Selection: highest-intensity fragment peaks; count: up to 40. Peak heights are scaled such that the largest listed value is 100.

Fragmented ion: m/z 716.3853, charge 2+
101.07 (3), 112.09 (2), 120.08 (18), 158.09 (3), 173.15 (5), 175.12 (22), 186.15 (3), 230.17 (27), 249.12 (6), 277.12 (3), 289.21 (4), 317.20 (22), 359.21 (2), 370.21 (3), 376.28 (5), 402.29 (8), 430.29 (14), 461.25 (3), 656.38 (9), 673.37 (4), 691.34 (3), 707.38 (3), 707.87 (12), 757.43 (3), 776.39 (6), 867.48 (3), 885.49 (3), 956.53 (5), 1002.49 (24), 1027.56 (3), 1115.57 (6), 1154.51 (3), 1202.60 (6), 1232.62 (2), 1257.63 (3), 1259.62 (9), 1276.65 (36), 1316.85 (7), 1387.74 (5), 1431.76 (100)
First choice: (tmt)-SLPETQAATER, 99%
Modifications: a TMT 6/10/11-plex tag on the N-terminus
Explained intensity: 69%
Bond coverage: 8 of 10
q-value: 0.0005
Protein's organism: Cupriavidus necator
Measured neutral mass: 1430.756 Da
Matched peaks: 1431.76 (precursor) | 230.17 (tag ion) | 1002.49 (y9) | 317.20 (b1) | 175.12 (y1) | 430.29 (b2) | 707.87 (precursor-NH3++) | 656.38 (b4) | 402.29 (a2) | 776.39 (y7) | 1115.57 (y10) | 956.53 (b7) | 289.21 (a1) | 158.09 (y1-NH3) | 707.38 (precursor-H2O++) | 885.49 (b6) | 101.07 (immonium Q) | 757.43 (b5) | 1027.56 (b8) | 867.48 (b6-H2O) | 112.09 (immonium R-NH3)

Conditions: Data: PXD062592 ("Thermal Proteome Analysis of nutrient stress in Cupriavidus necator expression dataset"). Sample origin: Cupriavidus necator H16. Conditions of this sample: strain: H16; material: cells. The peptides result from digestion with trypsin. For these measurements the instrument was Q Exactive. Fragment peaks have been charge-reduced to 1+ wherever their charge could be determined.